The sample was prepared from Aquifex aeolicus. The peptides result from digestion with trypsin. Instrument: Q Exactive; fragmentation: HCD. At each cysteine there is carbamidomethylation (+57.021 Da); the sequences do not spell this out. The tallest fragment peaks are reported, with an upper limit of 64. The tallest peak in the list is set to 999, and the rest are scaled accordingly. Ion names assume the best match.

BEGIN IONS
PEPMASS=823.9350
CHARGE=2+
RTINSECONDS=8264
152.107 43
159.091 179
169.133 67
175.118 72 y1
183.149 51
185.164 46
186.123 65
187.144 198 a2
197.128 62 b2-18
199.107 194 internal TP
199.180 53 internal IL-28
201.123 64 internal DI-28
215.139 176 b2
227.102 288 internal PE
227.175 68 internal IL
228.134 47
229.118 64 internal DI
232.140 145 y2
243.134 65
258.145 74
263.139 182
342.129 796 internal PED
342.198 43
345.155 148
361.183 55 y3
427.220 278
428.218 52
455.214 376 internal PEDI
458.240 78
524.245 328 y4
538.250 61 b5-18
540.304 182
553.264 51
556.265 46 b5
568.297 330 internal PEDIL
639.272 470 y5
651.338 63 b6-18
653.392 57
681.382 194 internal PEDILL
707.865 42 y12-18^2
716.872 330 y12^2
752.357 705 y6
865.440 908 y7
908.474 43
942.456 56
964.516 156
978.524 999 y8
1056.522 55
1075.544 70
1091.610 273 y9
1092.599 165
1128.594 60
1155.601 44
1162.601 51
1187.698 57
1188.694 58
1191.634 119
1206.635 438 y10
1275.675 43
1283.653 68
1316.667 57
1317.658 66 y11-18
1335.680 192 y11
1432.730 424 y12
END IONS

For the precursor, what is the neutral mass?
(m/z − 1.00728) × 2 = 1645.855 Da.

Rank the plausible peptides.
LTPEDILLIDYEGR
Chance of being right: 99%
Lower-ranked matches: -

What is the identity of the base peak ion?
Ion y8 is the peak at m/z 978.524: the last 8 residues (LLIDYEGR), charge 1+.

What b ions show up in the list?
b2 and b5.

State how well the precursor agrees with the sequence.
The theoretical value, m/z 823.9354, yields a relative error of -0.5 ppm.

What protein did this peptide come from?
Methylthioribulose-1-phosphate dehydratase (mtnB, O67788), residues 57 to 70.